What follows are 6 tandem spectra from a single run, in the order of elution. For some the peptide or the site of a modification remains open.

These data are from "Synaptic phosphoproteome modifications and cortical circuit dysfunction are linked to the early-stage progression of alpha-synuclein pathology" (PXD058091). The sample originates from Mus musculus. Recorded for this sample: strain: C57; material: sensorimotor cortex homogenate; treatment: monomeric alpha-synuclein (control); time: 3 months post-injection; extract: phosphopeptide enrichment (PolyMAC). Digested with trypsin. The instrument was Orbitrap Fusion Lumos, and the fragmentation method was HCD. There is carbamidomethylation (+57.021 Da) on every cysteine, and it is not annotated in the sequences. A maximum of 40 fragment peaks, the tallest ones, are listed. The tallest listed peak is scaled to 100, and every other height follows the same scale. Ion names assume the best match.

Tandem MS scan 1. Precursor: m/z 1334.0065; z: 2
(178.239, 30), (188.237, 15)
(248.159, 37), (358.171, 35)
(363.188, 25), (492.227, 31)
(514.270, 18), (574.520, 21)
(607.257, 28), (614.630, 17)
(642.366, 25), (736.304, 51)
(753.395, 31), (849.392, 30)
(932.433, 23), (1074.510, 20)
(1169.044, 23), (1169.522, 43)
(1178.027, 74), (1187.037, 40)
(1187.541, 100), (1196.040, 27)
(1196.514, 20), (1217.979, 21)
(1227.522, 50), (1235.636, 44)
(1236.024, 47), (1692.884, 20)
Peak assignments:
- 248.159: y2 +TK
- 363.188: y3 +D
- 492.227: y4 +E
- 607.257: y5 +D
- 736.304: y6 +E
- 849.392: y7 +I
- 358.171: b3 +KND
- 514.270: b5 +GV
- 642.366: b6 +K
- 1074.510: b10
- 932.433: y8-H3PO4
- 753.395: b7-H2O
Top hit: KNDGVKESSES[Phospho]T[Phospho]NTT[Phospho]IEDEDTK - 0.15; else KNDGVKESSES[Phospho]T[Phospho]NT[Phospho]TIEDEDTK - 0.15; else KNDGVKESSES[Phospho]TNT[Phospho]T[Phospho]IEDEDTK - 0.15; else KNDGVKESSEST[Phospho]NT[Phospho]T[Phospho]IEDEDTK - 0.10
Localization is not certain.

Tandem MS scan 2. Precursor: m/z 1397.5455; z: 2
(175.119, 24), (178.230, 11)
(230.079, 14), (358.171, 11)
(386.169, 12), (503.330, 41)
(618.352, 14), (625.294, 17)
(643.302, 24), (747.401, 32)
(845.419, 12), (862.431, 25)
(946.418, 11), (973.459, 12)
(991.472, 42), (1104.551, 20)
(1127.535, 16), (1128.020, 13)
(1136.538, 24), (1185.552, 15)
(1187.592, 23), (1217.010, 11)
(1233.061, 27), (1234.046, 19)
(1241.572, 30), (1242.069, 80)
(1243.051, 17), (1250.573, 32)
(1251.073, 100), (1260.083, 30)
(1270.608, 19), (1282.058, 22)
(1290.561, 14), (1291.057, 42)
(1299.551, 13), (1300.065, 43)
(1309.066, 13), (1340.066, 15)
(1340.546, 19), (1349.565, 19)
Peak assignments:
- 175.119: y1 +R
- 503.330: y4 +TKV
- 618.352: y5 +D
- 747.401: y6 +E
- 862.431: y7 +D
- 991.472: y8 +E
- 1104.551: y9 +I
- 1340.546: y22^2+
- 230.079: b2 +ND
- 386.169: b4 +GV
- 643.302: b6 +KE
- 946.418: b9 +SSE
- 973.459: y8-H2O
- 1187.592: y10-H3PO4
- 625.294: b6-H2O
- 358.171: a4
Top hit: NDGVKESSES[Phospho]T[Phospho]NTT[Phospho]IEDEDTKVR - 0.20; else NDGVKESSES[Phospho]T[Phospho]NT[Phospho]TIEDEDTKVR - 0.15; else NDGVKESSES[Phospho]TNT[Phospho]T[Phospho]IEDEDTKVR - 0.15; else NDGVKESSEST[Phospho]NT[Phospho]T[Phospho]IEDEDTKVR - 0.10
Localization is not certain.

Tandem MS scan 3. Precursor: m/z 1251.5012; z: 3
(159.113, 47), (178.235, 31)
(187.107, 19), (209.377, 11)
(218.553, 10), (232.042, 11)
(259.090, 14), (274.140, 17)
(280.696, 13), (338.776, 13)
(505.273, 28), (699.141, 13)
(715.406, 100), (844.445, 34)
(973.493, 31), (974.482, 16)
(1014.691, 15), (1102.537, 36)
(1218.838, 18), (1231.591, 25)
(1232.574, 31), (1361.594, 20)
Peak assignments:
- 505.273: y5
- 715.406: y7 +PL
- 844.445: y8 +E
- 973.493: y9 +E
- 1102.537: y10 +E
- 1231.591: y11 +E
- 187.107: b2 +SV
- 274.140: b3 +S
- 159.113: a2
- 259.090: int. EE
Top hit: SVSETS[Phospho]EDKKDEESDEEEEEEEEEEPLGATTR selected as M+1 - 0.35; else SVSETSEDKKDEES[Phospho]DEEEEEEEEEEPLGATTR selected as M+1 - 0.30; else SVSET[Phospho]SEDKKDEESDEEEEEEEEEEPLGATTR selected as M+1 - 0.15; else SVS[Phospho]ETSEDKKDEESDEEEEEEEEEEPLGATTR selected as M+1 - 0.05
Localization is not certain.
Taxon: Mus musculus

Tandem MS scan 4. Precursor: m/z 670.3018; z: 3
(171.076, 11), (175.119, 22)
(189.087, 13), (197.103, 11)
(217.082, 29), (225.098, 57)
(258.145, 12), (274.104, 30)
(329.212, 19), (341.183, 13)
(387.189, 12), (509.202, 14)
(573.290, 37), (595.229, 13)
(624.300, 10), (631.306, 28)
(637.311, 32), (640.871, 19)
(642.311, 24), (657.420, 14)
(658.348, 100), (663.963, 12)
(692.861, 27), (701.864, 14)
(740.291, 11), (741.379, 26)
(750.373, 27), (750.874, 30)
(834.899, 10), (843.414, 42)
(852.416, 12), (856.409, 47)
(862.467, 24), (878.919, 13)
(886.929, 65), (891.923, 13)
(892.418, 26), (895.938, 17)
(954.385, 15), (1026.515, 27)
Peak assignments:
- 175.119: y1 +R
- 657.420: y5
- 329.212: y5^2+
- 658.348: y11^2+
- 225.098: b2 +HS
- 692.861: y12-H3PO4^2+
- 750.373: y13-H3PO4^2+
- 843.414: y14-H3PO4^2+
- 886.929: y15-H3PO4^2+
- 595.229: b5-H3PO4
- 197.103: a2
- 637.311: parent-H3PO4^3+
- 663.963: parent-H2O^3+
- 750.874: y13-H3PO4^2+ isotope
Top hit: HSWDS[Phospho]PAFNNDVVQRR selected as M+1 - 0.90
Calculated monoisotopic mass: 2006.8748 Da
Intensity explained: 48%
Bonds covered: 4 of 15
Taxon: Mus musculus

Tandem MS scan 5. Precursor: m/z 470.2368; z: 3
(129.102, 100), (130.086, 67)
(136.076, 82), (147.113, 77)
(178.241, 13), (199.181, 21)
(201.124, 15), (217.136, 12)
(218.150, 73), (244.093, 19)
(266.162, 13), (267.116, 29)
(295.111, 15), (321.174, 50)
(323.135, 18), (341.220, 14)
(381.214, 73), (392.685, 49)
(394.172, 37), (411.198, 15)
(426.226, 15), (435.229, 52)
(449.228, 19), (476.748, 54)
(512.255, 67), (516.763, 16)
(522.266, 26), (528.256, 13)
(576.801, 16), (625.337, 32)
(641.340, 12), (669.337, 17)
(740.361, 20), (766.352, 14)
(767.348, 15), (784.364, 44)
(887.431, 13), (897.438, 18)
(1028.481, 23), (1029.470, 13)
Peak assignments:
- 147.113: y1 +K
- 218.150: y2 +A
- 381.214: y3 +Y
- 512.255: y4 +M
- 625.337: y5 +L
- 740.361: y6 +D
- 887.431: y7 +F
- 576.801: y9^2+ +HK
- 394.172: b3 +[Formyl]-LDH
- 522.266: b4 +K
- 669.337: b5 +F
- 784.364: b6 +D
- 392.685: b6^2+
- 897.438: b7 +L
- 449.228: b7^2+
- 1028.481: b8 +M
- 129.102: y1-H2O
- 130.086: y1-NH3
- 201.124: y2-NH3
- 766.352: b6-H2O
- 641.340: a5
- 266.162: int. HK
- 267.116: int. MY-CO
- 295.111: int. MY
- 528.256: int. DHKF
- 136.076: imm(Y)
Top hit: [Formyl]-LDHKFDLMYAK - 0.90
Calculated monoisotopic mass: 1407.6857 Da
Intensity explained: 75%
Bonds covered: 9 of 10

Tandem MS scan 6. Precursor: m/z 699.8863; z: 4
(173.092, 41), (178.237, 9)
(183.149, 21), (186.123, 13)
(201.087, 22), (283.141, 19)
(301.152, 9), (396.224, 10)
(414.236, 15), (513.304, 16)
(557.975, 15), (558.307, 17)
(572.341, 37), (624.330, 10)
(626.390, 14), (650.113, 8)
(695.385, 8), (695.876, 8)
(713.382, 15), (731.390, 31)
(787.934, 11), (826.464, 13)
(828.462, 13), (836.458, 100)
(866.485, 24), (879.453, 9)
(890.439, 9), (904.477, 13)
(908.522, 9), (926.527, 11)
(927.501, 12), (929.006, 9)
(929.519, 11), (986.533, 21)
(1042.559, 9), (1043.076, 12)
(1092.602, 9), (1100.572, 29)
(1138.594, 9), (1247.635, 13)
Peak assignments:
- 572.341: y5
- 1100.572: y9
- 1247.635: y10 +F
- 624.330: y10^2+
- 731.390: y12^2+ +TI
- 787.934: y13^2+ +I
- 836.458: y14^2+ +P
- 557.975: y14^3+
- 929.006: y16^2+ +GK
- 986.533: y17^2+ +N[Deamidated]
- 1043.076: y18^2+ +I
- 1092.602: y19^2+ +V
- 201.087: b2 +AE
- 173.092: a2
- 695.385: parent-H2O^4+
- 186.123: int. GK
- 301.152: int. N[Deamidated]GK
- 414.236: int. IN[Deamidated]GK
- 558.307: y14^3+ isotope
Top hit: AENGKLVIN[Deamidated]GKPITIFQERDPTNIK - 0.60; else AEN[Deamidated]GKLVINGKPITIFQERDPTNIK - 0.25
Localization is not certain.